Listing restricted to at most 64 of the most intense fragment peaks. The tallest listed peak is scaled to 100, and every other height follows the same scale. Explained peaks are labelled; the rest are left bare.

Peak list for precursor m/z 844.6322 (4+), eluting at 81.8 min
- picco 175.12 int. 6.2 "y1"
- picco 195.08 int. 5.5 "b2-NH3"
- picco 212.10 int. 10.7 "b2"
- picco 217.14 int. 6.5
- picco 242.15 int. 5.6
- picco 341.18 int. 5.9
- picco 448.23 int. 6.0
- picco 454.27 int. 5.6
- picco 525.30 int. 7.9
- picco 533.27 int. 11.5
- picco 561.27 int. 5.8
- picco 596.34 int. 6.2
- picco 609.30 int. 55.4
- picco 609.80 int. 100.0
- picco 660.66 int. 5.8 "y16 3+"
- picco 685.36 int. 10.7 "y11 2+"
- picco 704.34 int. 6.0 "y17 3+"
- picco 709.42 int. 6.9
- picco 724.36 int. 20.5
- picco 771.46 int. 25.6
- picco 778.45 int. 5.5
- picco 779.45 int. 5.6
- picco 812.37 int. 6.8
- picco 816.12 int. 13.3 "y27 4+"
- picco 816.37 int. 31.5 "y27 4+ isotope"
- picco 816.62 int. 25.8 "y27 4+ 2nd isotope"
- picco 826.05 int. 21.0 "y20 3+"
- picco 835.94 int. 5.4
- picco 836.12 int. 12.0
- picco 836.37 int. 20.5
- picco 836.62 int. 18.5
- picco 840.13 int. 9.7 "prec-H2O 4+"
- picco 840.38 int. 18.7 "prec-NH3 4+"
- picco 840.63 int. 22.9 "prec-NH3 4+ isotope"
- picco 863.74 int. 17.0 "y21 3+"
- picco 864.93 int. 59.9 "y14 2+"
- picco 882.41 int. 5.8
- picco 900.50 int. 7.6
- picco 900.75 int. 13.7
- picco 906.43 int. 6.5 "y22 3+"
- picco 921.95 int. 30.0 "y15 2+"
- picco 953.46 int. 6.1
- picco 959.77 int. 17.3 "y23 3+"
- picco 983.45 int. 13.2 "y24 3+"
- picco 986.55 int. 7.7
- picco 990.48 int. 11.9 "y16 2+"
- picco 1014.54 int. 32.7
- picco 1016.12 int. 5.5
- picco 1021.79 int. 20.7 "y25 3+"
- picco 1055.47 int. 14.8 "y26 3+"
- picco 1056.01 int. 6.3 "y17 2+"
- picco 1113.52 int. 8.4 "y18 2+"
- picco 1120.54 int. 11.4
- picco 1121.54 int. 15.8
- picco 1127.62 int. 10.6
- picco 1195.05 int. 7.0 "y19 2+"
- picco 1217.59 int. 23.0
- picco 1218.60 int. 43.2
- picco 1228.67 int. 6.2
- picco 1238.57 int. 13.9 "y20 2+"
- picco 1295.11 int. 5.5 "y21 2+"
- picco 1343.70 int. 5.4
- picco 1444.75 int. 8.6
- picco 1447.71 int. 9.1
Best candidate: NPTDAC(cam)QLSYDMHNPFDIC(cam)AASYRPIYR
Conf.: 0.99
Chemical formula: C146H215N41O46S3
Backbone bonds with an ion: 16 of 27
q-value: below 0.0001
Source protein: Coatomer subunit alpha (Copa, G3H7Y0)
Location: 1151-1178
Organism: Cricetulus griseus
Order taken from the database: P15-D17, I18-Y27
Likely co-fragmented peptide: TPAALAALSLTGSGTPPAAANYPSSSR (3+, m/z 843.77): 341.18 b4, 454.27 b5, 525.30 b6, 533.27 y5, 596.34 b7, 709.42 b8, 1120.54 y11, 1217.59 y12

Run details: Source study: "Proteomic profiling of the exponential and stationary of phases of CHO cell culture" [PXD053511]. The sample derives from Cricetulus griseus. Recorded for this sample: strain: CHO-K1GS (non-antibody producing); material: cell pellet; medium: CD FortiCHO with 4 mM L-glutamine; treatment: cycloheximide before harvest; dose: 100 µg/ml for 5 min; time: 96 h (exponential phase). The sample was digested using trypsin. MS2 spectra: HCD, acquired on Orbitrap Eclipse.